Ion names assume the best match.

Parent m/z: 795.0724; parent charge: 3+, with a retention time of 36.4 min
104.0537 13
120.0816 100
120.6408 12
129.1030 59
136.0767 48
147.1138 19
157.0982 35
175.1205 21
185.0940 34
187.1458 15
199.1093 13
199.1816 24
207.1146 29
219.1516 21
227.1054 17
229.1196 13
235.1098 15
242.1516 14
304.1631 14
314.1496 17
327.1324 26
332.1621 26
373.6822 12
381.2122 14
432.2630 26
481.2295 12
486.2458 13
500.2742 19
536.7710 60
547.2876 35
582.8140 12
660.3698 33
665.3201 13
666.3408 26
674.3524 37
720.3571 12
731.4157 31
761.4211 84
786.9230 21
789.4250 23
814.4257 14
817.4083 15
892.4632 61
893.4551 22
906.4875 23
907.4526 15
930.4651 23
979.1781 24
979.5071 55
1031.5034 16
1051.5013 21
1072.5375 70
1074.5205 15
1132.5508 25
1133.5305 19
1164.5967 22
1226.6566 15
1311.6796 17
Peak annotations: y1 +K 147.1138; y6 731.4157; y9 +PED 1072.5375; y9^2 536.7710; b2 +SP 185.0940; b3 +F 332.1621; b9 1051.5013; b10 +L 1164.5967; b11 +F 1311.6796; y1-18 129.1030; b3-18 314.1496; a2 157.0982; a3 304.1631; imm M 104.0537; imm F 120.0816; imm Y 136.0767
Proposed peptide: SPFLEKYADLFPEDPMKEVK
Probability: 90%
Alternatives: none
Modified residues: none
Calculated mass: 2382.1817 Da
Error: +5.7 ppm
Explained intensity: 38%
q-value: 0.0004

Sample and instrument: Sampled organism(s): Acididesulfobacillus acetoxydans. Cells sonicated, proteins reduced, alkylated, captured by protein aggregation capture, trypsin digested, C8 cleanup; nanoLC EASY-nLC1000 C18 50 min gradient, Orbitrap Exploris 480 DDA, MaxQuant LFQ. The sample: strain: DSM 29876; material: cells; medium: anoxic basal medium with glycerol and yeast extract; time: mid-exponential phase; treatment: sulfate as electron acceptor (20 mM sulfate). Digestion enzyme: trypsin. The instrument in this experiment was Orbitrap Exploris 480; ions were fragmented by HCD.